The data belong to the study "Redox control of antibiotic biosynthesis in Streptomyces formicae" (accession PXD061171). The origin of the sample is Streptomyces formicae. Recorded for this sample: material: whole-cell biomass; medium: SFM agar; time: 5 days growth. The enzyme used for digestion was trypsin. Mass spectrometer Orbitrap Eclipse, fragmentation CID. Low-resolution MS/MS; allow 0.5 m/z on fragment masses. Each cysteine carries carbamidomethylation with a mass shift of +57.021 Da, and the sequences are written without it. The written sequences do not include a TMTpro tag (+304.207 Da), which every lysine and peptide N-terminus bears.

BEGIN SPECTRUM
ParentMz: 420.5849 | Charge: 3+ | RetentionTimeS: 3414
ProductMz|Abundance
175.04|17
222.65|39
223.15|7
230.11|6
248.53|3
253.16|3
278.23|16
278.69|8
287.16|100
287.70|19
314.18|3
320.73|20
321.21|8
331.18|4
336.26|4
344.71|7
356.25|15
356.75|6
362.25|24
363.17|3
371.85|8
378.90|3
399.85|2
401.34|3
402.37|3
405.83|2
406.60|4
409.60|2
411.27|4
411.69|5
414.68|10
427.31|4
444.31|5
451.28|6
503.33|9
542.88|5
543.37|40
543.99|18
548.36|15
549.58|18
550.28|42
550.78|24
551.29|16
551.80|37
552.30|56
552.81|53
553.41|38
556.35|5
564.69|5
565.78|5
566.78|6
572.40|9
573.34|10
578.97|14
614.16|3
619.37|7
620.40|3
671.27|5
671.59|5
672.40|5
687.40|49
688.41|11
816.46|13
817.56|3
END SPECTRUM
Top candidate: GPLDELRR
Conf.: 99%
Theoretical neutral mass: 1258.7318 Da | Share of listed intensity explained: 40% | Taxon: Streptomyces formicae | Observed mass: 1258.733 Da
Interpreted peaks: [(287.16, "y4 2+"), (687.40, "b4"), (543.37, "b7 2+"), (222.65, "y3 2+"), (362.25, "b1"), (175.04, "y1"), (278.23, "y4-H2O 2+"), (816.46, "b5"), (573.34, "y4"), (414.68, "precursor-H2O 3+"), (572.40, "b3"), (444.31, "y3"), (556.35, "y4-NH3"), (427.31, "y3-NH3"), (331.18, "y2"), (817.56, "b5 isotope"), (314.18, "y2-NH3"), (363.17, "b1 isotope"), (401.34, "y6 2+")]